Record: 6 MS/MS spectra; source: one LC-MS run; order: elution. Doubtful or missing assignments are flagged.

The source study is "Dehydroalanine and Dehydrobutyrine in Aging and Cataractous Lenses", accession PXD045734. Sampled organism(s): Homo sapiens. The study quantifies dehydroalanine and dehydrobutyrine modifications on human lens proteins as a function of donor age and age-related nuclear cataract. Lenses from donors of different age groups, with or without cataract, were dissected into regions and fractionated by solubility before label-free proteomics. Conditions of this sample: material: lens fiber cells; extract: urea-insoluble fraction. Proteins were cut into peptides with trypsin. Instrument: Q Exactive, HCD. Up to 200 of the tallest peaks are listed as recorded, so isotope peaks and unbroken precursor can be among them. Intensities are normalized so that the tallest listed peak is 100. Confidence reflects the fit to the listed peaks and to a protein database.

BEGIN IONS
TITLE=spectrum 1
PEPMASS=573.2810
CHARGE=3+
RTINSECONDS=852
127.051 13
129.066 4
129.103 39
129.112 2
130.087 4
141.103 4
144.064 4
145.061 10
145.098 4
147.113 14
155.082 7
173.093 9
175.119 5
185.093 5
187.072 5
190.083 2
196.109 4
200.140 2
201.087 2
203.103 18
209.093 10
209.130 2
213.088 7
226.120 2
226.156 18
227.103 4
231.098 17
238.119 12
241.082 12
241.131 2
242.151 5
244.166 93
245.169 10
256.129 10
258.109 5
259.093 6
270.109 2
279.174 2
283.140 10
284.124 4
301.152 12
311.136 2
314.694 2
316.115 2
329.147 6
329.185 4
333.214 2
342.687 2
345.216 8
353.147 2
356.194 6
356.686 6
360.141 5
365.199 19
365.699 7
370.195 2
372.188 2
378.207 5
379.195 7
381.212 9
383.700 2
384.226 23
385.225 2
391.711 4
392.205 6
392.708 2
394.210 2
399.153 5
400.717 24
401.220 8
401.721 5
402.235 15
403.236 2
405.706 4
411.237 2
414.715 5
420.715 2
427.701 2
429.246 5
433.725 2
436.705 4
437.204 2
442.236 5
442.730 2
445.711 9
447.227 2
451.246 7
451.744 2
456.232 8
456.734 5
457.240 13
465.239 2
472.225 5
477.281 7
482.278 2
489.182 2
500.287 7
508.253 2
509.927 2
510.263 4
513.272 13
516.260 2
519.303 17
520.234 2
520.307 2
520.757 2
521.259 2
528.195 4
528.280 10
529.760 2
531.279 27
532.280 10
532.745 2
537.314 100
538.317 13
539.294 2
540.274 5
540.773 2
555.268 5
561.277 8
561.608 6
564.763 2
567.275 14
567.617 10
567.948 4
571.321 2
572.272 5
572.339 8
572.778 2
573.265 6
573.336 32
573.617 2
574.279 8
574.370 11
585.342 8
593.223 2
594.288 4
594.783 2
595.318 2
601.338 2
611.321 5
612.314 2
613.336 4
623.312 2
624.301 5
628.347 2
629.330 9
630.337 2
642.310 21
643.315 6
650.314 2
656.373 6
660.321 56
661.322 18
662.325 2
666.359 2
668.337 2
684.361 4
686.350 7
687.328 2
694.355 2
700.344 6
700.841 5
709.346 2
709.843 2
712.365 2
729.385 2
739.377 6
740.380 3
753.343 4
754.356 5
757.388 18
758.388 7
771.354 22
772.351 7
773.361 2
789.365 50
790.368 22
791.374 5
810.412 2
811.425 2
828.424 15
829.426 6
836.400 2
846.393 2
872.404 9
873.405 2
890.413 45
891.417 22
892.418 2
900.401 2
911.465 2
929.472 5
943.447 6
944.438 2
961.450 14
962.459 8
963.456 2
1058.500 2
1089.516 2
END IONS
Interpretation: (+57.02)-DKKAEGAATEEEGTPK - fair
Interpreted peaks:
- 147.113: y1+
- 244.166: y2+
- 345.216: y3+
- 402.235: y4+
- 531.279: y5+
- 660.321: y6+
- 789.365: y7+
- 890.413: y8+
- 445.711: y8++
- 961.450: y9+
- 1089.516: y11+
- 709.346: y14++
- 301.152: b2+
- 429.246: b3+
- 500.287: b4+
- 629.330: b5+
- 686.350: b6+
- 757.388: b7+
- 379.195: b7++
- 828.424: b8+
- 414.715: b8++
- 929.472: b9+
- 465.239: b9++
- 529.760: b10++
- 594.288: b11++
- 129.103: y1-H2O+
- 130.087: y1-NH3+
- 226.156: y2-H2O+
- 384.226: y4-H2O+
- 513.272: y5-H2O+
- 642.310: y6-H2O+
- 771.354: y7-H2O+
- 872.404: y8-H2O+
- 436.705: y8-H2O++
- 943.447: y9-H2O+
- 472.225: y9-H2O++
- 700.344: y14-H2O++
- 283.140: b2-H2O+
- 284.124: b2-NH3+
- 411.237: b3-H2O+
- 482.278: b4-H2O+
- 611.321: b5-H2O+
- 668.337: b6-H2O+
- 739.377: b7-H2O+
- 370.195: b7-H2O++
- 810.412: b8-H2O+
- 405.706: b8-H2O++
- 911.465: b9-H2O+
- 456.232: b9-H2O++
- 520.757: b10-H2O++
- 145.061: a1+
- 567.275: parent-H2O+++
- 129.066: int. GA
- 145.098: int. AT-CO
- 155.082: int. AT-H2O
- 173.093: int. AT
- 187.072: int. EG
- 200.140: int. KA
- 201.087: int. AE
- 203.103: int. TE-CO
- 213.088: int. TE-H2O
- 231.098: int. TE
- 238.119: int. GTP-H2O
- 241.082: int. EE-H2O
- 256.129: int. GTP
- 258.109: int. AEG
- 259.093: int. EE
- 316.115: int. EEG
- 329.147: int. AEGA
- 329.185: int. KAE
- 360.141: int. TEE
- 489.182: int. TEEE
- 245.169: y2+ isotope
- 385.225: y4-H2O+ isotope
- 403.236: y4+ isotope
- 437.204: y8-H2O++ isotope
- 456.734: b9-H2O++ isotope
- 521.259: b10-H2O++ isotope
- 532.280: y5+ isotope
- 630.337: b5+ isotope
- 643.315: y6-H2O+ isotope
- 661.322: y6+ isotope
- 662.325: y6+ 2nd isotope
- 700.841: y14-H2O++ isotope
- 709.843: y14++ isotope
- 740.380: b7-H2O+ isotope
- 758.388: b7+ isotope
- 772.351: y7-H2O+ isotope
- 773.361: y7-H2O+ 2nd isotope
- 790.368: y7+ isotope
- 791.374: y7+ 2nd isotope
- 829.426: b8+ isotope
- 873.405: y8-H2O+ isotope
- 891.417: y8+ isotope
- 892.418: y8+ 2nd isotope
- 962.459: y9+ isotope
- 963.456: y9+ 2nd isotope

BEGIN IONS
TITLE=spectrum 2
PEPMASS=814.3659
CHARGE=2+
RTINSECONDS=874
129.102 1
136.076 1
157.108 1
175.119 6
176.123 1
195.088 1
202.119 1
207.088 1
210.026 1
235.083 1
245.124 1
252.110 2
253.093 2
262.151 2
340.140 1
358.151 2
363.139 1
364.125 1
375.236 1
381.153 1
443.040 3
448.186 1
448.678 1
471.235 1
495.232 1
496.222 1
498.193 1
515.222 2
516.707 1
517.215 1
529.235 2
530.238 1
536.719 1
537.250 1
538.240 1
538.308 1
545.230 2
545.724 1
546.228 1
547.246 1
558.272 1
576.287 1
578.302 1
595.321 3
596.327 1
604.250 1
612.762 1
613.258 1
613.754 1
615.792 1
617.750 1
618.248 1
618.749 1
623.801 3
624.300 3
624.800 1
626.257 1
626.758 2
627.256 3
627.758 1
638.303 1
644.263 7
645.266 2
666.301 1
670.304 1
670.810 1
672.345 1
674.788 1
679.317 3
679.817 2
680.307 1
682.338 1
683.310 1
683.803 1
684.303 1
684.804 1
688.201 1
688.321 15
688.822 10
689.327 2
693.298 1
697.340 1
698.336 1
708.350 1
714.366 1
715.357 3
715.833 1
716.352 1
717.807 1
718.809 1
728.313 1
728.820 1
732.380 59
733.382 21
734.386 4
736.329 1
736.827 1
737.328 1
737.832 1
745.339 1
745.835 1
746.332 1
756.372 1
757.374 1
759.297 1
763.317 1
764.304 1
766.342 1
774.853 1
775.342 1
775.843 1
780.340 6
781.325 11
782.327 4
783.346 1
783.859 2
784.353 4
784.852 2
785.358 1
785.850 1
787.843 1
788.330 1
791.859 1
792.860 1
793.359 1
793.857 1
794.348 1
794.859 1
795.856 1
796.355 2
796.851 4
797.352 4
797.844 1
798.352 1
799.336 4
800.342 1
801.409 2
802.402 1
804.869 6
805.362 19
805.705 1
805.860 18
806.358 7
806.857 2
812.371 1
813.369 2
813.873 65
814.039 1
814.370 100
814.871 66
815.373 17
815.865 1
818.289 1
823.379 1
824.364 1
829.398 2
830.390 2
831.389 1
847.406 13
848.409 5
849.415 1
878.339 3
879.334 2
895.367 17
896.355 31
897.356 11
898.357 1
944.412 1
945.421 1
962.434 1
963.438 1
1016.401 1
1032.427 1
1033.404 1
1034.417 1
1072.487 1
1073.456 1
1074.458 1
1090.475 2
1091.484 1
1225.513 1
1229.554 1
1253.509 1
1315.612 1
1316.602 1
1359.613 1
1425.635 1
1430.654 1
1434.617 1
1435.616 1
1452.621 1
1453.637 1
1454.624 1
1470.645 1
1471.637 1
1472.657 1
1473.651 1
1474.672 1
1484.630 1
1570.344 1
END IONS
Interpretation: HN(+0.98)ERQDDHGYISR - good
Cleavages seen: 12 of 12
Interpreted peaks:
- 175.119: y1+
- 262.151: y2+
- 375.236: y3+
- 595.321: y5+
- 732.380: y6+
- 847.406: y7+
- 962.434: y8+
- 623.801: y10++
- 688.321: y11++
- 745.835: y12++
- 253.093: b2+
- 538.240: b4+
- 666.301: b5+
- 781.325: b6+
- 896.355: b7+
- 448.678: b7++
- 1033.404: b8+
- 517.215: b8++
- 545.724: b9++
- 1253.509: b10+
- 627.256: b10++
- 157.108: y1-H2O+
- 245.124: y2-NH3+
- 578.302: y5-NH3+
- 714.366: y6-H2O+
- 715.357: y6-NH3+
- 829.398: y7-H2O+
- 830.390: y7-NH3+
- 1072.487: y9-H2O+
- 1073.456: y9-NH3+
- 1229.554: y10-NH3+
- 679.317: y11-H2O++
- 1472.657: y12-H2O+
- 736.827: y12-H2O++
- 737.328: y12-NH3++
- 235.083: b2-H2O+
- 364.125: b3-H2O+
- 763.317: b6-H2O+
- 764.304: b6-NH3+
- 878.339: b7-H2O+
- 536.719: b9-H2O++
- 674.788: b11-H2O++
- 1435.616: b12-H2O+
- 638.303: a5+
- 805.362: parent-H2O++
- 814.370: parent++
- 195.088: int. HG
- 358.151: int. HGY
- 471.235: int. HGYI
- 515.222: int. RQDD
- 529.235: int. N(+0.98)ERQ
- 136.076: Y immonium
- 176.123: y1+ isotope
- 530.238: int. N(+0.98)ERQ isotope
- 546.228: b9++ isotope
- 596.327: y5+ isotope
- 624.300: y10++ isotope
- 624.800: y10++ 2nd isotope
- 627.758: b10++ isotope
- 679.817: y11-H2O++ isotope
- 688.822: y11++ isotope
- 689.327: y11++ 2nd isotope
- 733.382: y6+ isotope
- 734.386: y6+ 2nd isotope
- 737.832: y12-NH3++ isotope
- 746.332: y12++ isotope
- 782.327: b6+ isotope
- 805.860: parent-H2O++ isotope
- 806.358: parent-H2O++ 2nd isotope
- 806.857: parent-H2O++ 3rd isotope
- 814.871: parent++ isotope
- 815.373: parent++ 2nd isotope
- 831.389: y7-NH3+ isotope
- 848.409: y7+ isotope
- 849.415: y7+ 2nd isotope
- 897.356: b7+ isotope
- 898.357: b7+ 2nd isotope
- 963.438: y8+ isotope
- 1074.458: y9-NH3+ isotope
- 1473.651: y12-H2O+ isotope

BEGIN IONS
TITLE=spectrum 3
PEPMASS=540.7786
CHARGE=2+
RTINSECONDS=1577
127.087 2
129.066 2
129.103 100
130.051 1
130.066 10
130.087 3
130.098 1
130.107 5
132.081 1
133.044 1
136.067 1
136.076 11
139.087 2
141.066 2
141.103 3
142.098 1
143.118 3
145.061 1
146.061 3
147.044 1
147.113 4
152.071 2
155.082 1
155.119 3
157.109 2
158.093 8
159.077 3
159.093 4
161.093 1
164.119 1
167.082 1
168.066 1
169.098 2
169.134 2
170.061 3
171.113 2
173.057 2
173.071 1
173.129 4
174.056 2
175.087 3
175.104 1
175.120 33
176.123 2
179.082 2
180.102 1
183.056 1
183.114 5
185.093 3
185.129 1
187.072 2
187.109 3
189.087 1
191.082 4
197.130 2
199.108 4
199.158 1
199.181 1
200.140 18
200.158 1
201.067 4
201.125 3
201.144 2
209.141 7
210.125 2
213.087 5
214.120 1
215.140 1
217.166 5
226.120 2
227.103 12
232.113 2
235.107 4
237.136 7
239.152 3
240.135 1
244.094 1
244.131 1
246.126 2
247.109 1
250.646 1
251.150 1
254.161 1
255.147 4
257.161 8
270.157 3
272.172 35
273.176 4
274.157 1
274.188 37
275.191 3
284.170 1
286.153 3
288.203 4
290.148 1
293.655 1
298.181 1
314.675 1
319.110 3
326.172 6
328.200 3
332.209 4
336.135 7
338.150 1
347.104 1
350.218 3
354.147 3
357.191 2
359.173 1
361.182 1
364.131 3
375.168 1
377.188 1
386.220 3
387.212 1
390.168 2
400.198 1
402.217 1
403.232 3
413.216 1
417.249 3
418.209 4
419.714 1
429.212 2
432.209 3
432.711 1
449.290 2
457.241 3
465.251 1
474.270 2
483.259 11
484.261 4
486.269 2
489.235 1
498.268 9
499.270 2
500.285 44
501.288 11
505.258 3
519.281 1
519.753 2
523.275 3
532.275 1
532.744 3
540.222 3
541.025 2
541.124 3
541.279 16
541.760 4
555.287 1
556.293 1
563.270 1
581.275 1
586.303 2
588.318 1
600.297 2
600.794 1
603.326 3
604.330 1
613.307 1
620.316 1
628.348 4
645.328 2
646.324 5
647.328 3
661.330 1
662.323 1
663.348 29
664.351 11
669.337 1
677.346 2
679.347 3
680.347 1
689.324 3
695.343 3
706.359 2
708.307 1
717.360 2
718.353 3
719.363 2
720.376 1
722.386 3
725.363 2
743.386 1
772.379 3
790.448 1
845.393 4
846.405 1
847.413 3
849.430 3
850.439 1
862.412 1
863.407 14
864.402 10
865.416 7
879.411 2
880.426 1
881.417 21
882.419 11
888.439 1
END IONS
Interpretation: AKW(+31.99)YPEVR - good
Cleavages seen: 7 of 7
Interpreted peaks:
- 175.120: y1+
- 274.188: y2+
- 403.232: y3+
- 500.285: y4+
- 250.646: y4++
- 663.348: y5+
- 881.417: y6+
- 505.258: y7++
- 200.140: b2+
- 418.209: b3+
- 581.275: b4+
- 157.109: y1-H2O+
- 158.093: y1-NH3+
- 257.161: y2-NH3+
- 483.259: y4-NH3+
- 646.324: y5-NH3+
- 863.407: y6-H2O+
- 432.209: y6-H2O++
- 183.114: b2-NH3+
- 400.198: b3-H2O+
- 326.172: int. PEV
- 390.168: int. YPE
- 489.235: int. YPEV
- 136.076: Y immonium
- 159.093: W immonium
- 176.123: y1+ isotope
- 275.191: y2+ isotope
- 432.711: y6-H2O++ isotope
- 484.261: y4-NH3+ isotope
- 501.288: y4+ isotope
- 647.328: y5-NH3+ isotope
- 664.351: y5+ isotope
- 882.419: y6+ isotope

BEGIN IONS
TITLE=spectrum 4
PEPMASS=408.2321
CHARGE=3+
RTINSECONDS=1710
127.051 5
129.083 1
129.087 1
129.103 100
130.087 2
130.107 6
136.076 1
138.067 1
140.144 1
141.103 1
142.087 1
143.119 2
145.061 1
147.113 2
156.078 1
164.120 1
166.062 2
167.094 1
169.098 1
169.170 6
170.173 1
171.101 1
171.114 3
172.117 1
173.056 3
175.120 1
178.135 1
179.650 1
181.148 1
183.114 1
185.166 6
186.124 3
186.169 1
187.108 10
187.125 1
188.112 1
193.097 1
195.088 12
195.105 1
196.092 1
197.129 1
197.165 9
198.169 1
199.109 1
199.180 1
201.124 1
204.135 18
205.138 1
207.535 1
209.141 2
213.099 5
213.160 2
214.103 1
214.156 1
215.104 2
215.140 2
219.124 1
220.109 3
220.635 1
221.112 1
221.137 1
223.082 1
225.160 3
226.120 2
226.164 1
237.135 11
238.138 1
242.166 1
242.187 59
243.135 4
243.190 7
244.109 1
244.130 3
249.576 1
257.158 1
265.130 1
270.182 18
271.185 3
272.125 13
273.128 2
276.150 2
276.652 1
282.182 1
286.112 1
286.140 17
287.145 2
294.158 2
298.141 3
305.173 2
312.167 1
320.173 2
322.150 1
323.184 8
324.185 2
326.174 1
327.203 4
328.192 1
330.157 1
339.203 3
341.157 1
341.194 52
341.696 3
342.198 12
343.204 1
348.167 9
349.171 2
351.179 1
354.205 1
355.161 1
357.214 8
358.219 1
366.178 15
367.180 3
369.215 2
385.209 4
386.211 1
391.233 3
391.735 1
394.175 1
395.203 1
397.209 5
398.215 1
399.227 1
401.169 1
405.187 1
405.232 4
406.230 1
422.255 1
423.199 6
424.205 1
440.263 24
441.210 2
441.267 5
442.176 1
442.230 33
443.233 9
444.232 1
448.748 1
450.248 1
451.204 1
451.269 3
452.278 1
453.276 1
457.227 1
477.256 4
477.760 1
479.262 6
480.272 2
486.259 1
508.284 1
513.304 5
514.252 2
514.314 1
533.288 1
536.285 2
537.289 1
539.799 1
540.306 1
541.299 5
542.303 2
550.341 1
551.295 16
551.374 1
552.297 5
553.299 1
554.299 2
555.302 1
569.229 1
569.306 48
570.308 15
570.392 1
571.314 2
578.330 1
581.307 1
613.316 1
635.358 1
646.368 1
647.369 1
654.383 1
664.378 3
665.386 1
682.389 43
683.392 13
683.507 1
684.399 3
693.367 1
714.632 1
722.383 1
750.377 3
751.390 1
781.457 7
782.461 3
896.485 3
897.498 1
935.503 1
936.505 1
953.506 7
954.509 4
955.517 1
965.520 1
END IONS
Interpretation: (+57.02)-VLGDVIEVHGK - fair
Interpreted peaks:
- 147.113: y1+
- 204.135: y2+
- 341.194: y3+
- 171.101: y3++
- 440.263: y4+
- 220.635: y4++
- 569.306: y5+
- 682.389: y6+
- 781.457: y7+
- 391.233: y7++
- 896.485: y8+
- 448.748: y8++
- 953.506: y9+
- 477.256: y9++
- 270.182: b2+
- 327.203: b3+
- 442.230: b4+
- 541.299: b5+
- 654.383: b6+
- 130.087: y1-NH3+
- 186.124: y2-H2O+
- 187.108: y2-NH3+
- 323.184: y3-H2O+
- 422.255: y4-H2O+
- 551.295: y5-H2O+
- 276.150: y5-H2O++
- 664.378: y6-H2O+
- 935.503: y9-H2O+
- 129.103: a1+
- 242.187: a2+
- 513.304: a5+
- 143.119: int. LG-CO
- 145.061: int. GD-CO
- 167.094: int. HG-CO
- 171.114: int. LG
- 173.056: int. GD
- 185.166: int. VI-CO
- 195.088: int. HG
- 209.141: int. VH-CO
- 213.160: int. VI
- 215.104: int. DV
- 215.140: int. IE-CO
- 237.135: int. VH
- 243.135: int. IE
- 272.125: int. GDV
- 286.140: int. LGD
- 294.158: int. VHG
- 348.167: int. EVH-H2O
- 366.178: int. EVH
- 385.209: int. LGDV
- 423.199: int. EVHG
- 457.227: int. DVIE
- 479.262: int. IEVH
- 130.107: a1+ isotope
- 172.117: int. LG isotope
- 186.169: int. VI-CO isotope
- 188.112: y2-NH3+ isotope
- 196.092: int. HG isotope
- 205.138: y2+ isotope
- 221.137: y4++ isotope
- 238.138: int. VH isotope
- 243.190: a2+ isotope
- 271.185: b2+ isotope
- 273.128: int. GDV isotope
- 276.652: y5-H2O++ isotope
- 287.145: int. LGD isotope
- 324.185: y3-H2O+ isotope
- 342.198: y3+ isotope
- 343.204: y3+ 2nd isotope
- 349.171: int. EVH-H2O isotope
- 367.180: int. EVH isotope
- 386.211: int. LGDV isotope
- 391.735: y7++ isotope
- 424.205: int. EVHG isotope
- 441.267: y4+ isotope
- 443.233: b4+ isotope
- 444.232: b4+ 2nd isotope
- 477.760: y9++ isotope
- 542.303: b5+ isotope
- 552.297: y5-H2O+ isotope
- 553.299: y5-H2O+ 2nd isotope
- 570.308: y5+ isotope
- 571.314: y5+ 2nd isotope
- 665.386: y6-H2O+ isotope
- 683.392: y6+ isotope
- 684.399: y6+ 2nd isotope
- 782.461: y7+ isotope
- 936.505: y9-H2O+ isotope
- 954.509: y9+ isotope
- 955.517: y9+ 2nd isotope

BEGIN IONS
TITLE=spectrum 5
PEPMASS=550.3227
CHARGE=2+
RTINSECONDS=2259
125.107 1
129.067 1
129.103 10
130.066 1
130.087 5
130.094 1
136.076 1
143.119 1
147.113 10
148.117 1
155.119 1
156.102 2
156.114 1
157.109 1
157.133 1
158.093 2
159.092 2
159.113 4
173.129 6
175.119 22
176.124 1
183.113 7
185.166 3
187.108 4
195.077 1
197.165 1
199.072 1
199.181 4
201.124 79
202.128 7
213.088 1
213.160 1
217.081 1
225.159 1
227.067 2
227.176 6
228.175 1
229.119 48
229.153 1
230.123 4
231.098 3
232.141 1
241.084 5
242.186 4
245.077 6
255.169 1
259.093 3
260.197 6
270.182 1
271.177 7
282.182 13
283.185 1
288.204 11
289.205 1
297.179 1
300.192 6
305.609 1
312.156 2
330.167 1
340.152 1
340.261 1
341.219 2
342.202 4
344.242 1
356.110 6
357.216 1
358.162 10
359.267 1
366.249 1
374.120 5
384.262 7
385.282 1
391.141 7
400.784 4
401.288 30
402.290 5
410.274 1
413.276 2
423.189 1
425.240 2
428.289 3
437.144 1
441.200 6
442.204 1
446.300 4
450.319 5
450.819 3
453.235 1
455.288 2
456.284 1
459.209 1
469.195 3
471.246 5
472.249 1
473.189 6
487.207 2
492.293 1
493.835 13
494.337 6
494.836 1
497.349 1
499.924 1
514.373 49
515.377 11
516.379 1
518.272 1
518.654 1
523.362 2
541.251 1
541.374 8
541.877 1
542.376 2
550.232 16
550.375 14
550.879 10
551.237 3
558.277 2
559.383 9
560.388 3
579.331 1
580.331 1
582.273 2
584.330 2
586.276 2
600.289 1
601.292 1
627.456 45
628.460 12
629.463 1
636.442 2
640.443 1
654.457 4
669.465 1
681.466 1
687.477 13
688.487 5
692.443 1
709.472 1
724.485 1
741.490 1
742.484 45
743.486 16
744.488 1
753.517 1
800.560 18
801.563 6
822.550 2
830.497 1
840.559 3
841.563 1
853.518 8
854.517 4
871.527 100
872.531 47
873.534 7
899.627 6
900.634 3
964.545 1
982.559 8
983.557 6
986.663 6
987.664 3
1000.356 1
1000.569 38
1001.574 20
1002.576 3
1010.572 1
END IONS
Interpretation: VQ(+0.98)EDIILLR - firm
Cleavages seen: 8 of 8
Interpreted peaks:
- 175.119: y1+
- 288.204: y2+
- 401.288: y3+
- 514.373: y4+
- 627.456: y5+
- 742.484: y6+
- 871.527: y7+
- 1000.569: y8+
- 229.119: b2+
- 358.162: b3+
- 473.189: b4+
- 586.276: b5+
- 157.109: y1-H2O+
- 158.093: y1-NH3+
- 271.177: y2-NH3+
- 384.262: y3-NH3+
- 497.349: y4-NH3+
- 853.518: y7-H2O+
- 982.559: y8-H2O+
- 340.152: b3-H2O+
- 201.124: a2+
- 330.167: a3+
- 558.277: a5+
- 199.181: int. II-CO
- 217.081: int. ED-CO
- 227.067: int. ED-H2O
- 227.176: int. II
- 231.098: int. Q(+0.98)E-CO
- 241.084: int. Q(+0.98)E-H2O
- 245.077: int. ED
- 259.093: int. Q(+0.98)E
- 340.261: int. IIL
- 342.202: int. DII
- 356.110: int. Q(+0.98)ED-H2O
- 374.120: int. Q(+0.98)ED
- 455.288: int. DIIL
- 471.246: int. EDII
- 487.207: int. Q(+0.98)EDI
- 176.124: y1+ isotope
- 202.128: a2+ isotope
- 230.123: b2+ isotope
- 289.205: y2+ isotope
- 402.290: y3+ isotope
- 472.249: int. EDII isotope
- 515.377: y4+ isotope
- 516.379: y4+ 2nd isotope
- 628.460: y5+ isotope
- 629.463: y5+ 2nd isotope
- 743.486: y6+ isotope
- 744.488: y6+ 2nd isotope
- 854.517: y7-H2O+ isotope
- 872.531: y7+ isotope
- 873.534: y7+ 2nd isotope
- 983.557: y8-H2O+ isotope
- 1001.574: y8+ isotope
- 1002.576: y8+ 2nd isotope

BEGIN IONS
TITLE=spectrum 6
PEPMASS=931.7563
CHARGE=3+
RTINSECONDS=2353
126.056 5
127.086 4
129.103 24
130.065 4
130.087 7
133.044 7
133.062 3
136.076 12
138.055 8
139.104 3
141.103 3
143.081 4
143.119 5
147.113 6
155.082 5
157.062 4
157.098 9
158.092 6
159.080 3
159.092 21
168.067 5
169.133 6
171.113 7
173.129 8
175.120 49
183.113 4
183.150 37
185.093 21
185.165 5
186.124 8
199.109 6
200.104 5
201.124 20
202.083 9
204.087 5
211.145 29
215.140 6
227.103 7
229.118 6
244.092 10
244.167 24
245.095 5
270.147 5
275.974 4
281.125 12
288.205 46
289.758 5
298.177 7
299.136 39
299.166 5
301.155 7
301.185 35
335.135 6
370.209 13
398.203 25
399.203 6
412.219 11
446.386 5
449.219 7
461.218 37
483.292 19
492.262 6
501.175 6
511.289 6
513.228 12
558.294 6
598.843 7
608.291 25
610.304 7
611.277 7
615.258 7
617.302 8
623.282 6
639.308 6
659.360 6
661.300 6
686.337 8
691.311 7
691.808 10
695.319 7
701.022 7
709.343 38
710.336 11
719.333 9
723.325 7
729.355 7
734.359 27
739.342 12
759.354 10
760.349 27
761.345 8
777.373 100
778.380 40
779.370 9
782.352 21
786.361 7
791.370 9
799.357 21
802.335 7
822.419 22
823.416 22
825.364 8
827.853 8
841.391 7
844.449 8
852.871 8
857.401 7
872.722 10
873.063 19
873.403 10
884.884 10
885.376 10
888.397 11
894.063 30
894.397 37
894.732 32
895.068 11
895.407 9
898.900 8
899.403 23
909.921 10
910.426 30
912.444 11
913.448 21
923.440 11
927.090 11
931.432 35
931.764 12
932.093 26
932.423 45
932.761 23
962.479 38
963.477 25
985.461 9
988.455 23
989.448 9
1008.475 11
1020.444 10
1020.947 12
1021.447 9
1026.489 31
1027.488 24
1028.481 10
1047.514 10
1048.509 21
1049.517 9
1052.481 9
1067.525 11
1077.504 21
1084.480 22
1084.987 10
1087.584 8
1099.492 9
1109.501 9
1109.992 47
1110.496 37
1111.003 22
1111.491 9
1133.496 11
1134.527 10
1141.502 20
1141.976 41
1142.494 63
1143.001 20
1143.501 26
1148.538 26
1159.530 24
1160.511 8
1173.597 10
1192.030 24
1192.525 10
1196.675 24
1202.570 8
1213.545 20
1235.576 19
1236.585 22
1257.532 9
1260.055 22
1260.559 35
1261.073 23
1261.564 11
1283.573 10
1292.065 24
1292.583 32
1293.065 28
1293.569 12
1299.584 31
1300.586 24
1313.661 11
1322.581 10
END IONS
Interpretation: not identified